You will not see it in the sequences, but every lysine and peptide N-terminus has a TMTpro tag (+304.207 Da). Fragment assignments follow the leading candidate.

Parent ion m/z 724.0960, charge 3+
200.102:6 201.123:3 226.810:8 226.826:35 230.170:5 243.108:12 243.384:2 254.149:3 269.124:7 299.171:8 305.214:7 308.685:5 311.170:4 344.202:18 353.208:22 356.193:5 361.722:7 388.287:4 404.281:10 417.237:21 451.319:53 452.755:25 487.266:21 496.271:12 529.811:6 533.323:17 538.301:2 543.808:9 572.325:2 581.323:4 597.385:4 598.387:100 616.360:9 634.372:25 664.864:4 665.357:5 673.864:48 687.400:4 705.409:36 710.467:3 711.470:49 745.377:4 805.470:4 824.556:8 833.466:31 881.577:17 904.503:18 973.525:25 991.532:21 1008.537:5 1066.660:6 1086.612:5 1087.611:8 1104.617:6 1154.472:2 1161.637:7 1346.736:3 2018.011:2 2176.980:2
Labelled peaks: 598.387: y2 | 451.319: y1 | 711.470: y3 | 705.409: b4 | 833.466: b5 | 634.372: b3 | 973.525: b7-H2O | 991.532: b7 | 904.503: b6 | 533.323: b2 | 881.577: y5 | 243.108: GQG internal | 404.281: b1 | 616.360: b3-H2O | 824.556: y4 | 299.171: LGQ internal | 1161.637: b9 | 305.214: intact tag | 200.102: AQ internal | 1104.617: b8 | 1066.660: y7 | 1086.612: b8-H2O | 356.193: LGQG internal | 687.400: b4-H2O | 805.470: a5 | 201.123: SL internal
Putative peptide: VETAQASLGQGLIFK
Match confidence: confident
Elemental formula: C86[13C]14H166N20[15N]4O28
Backbone bonds with an ion: 14 of 14
Protein: Ppx protein (ppx, Q6MMU8)
Species: Bdellovibrio bacteriovorus

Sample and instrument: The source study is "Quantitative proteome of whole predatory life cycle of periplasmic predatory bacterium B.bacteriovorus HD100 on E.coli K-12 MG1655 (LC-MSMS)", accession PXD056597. The sample derives from Bdellovibrio bacteriovorus HD100. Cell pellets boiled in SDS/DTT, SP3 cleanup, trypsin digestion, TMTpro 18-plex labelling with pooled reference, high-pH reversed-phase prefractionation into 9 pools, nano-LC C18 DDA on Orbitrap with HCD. Experimental condition: strain: HD100 and K-12 MG1655; material: cell pellet; genotype: wild type; medium: Ca/HEPES buffer. Peptides were generated by digestion with trypsin. Which instrument? Orbitrap Fusion Lumos.